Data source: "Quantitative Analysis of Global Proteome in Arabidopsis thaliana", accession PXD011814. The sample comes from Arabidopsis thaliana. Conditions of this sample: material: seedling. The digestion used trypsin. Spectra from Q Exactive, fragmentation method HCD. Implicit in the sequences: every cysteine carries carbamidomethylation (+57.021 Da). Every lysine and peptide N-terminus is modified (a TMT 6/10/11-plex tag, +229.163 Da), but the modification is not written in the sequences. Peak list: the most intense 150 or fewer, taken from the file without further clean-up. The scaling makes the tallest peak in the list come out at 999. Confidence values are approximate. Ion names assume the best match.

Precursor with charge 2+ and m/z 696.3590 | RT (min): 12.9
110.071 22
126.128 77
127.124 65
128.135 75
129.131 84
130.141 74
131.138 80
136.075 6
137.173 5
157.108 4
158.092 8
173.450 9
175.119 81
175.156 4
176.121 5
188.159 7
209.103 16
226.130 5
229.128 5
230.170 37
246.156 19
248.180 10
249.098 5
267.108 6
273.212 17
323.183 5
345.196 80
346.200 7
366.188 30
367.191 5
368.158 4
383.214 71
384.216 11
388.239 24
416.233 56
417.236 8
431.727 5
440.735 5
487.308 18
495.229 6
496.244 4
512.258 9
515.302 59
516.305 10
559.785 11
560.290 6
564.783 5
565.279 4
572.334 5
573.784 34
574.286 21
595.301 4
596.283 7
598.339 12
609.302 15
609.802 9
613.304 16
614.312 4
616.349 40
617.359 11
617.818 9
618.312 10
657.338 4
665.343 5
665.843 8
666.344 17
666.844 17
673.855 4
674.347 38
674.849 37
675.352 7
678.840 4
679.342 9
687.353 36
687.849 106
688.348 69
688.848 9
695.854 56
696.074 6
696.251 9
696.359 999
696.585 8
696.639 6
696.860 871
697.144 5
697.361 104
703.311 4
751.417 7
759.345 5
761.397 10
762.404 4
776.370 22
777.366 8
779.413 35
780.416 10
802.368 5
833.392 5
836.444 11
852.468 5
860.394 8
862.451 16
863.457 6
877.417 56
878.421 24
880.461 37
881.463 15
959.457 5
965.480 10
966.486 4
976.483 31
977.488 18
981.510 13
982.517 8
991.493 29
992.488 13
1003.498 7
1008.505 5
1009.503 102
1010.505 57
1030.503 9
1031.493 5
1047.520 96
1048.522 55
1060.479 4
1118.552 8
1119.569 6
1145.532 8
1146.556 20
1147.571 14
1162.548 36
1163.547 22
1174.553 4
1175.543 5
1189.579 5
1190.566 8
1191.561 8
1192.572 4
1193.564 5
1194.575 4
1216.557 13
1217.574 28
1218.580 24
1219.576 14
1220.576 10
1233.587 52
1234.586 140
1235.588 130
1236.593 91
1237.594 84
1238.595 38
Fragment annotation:
ion	m/z
imm(H)	110.071
tag reporter	126.128
tag reporter	127.124
tag reporter	128.135
tag reporter	129.131
tag reporter	130.141
tag reporter	131.138
imm(Y)	136.075
y1-18	157.108
y1-17	158.092
y1	175.119
y1 M+1	176.121
int. HA	209.103
y2-17	229.128
whole tag	230.170
y2	246.156
int. EH-18	249.098
int. EH	267.108
b1	345.196
b1 M+1	346.200
y3-17	366.188
y3-17 M+1	367.191
int. TEH	368.158
y3	383.214
y3 M+1	384.216
a2	388.239
b2	416.233
b2 M+1	417.236
a3	487.308
y4-17	495.229
y4	512.258
b3	515.302
b3 M+1	516.305
b8-18^2+	564.783
b8-18^2+ M+1	565.279
b8^2+	573.784
b8^2+ M+1	574.286
y5-17	596.283
b4-18	598.339
b9^2+	609.302
b9^2+ M+1	609.802
y5	613.304
y5 M+1	614.312
b4	616.349
b4 M+1	617.359
precursor-18^2+	687.353
precursor-17^2+	687.849
precursor-17^2+ M+1	688.348
precursor-17^2+ M+2	688.848
precursor^2+	696.359
precursor^2+ M+1	696.860
precursor^2+ M+2	697.361
a5	751.417
y6-17	759.345
b5-18	761.397
b5-18 M+1	762.404
y6	776.370
y6 M+1	777.366
b5	779.413
b5 M+1	780.416
a6	852.468
y7-17	860.394
b6-18	862.451
b6-18 M+1	863.457
y7	877.417
y7 M+1	878.421
b6	880.461
b6 M+1	881.463
y8-17	959.457
y8	976.483
y8 M+1	977.488
a7	981.510
a7 M+1	982.517
b7-18	991.493
b7-18 M+1	992.488
b7	1009.503
b7 M+1	1010.505
y9-17	1030.503
y9	1047.520
y9 M+1	1048.522
b8	1146.556
Call: DAVTYTEHAR, probability 99%
PTMs: only the fixed ones
Precursor error: -0.7 ppm
Matched intensity: 78%
Bonds covered: 9 of 9
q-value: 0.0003
Measured neutral mass: 1390.703 Da
Residues the ladder does not order: none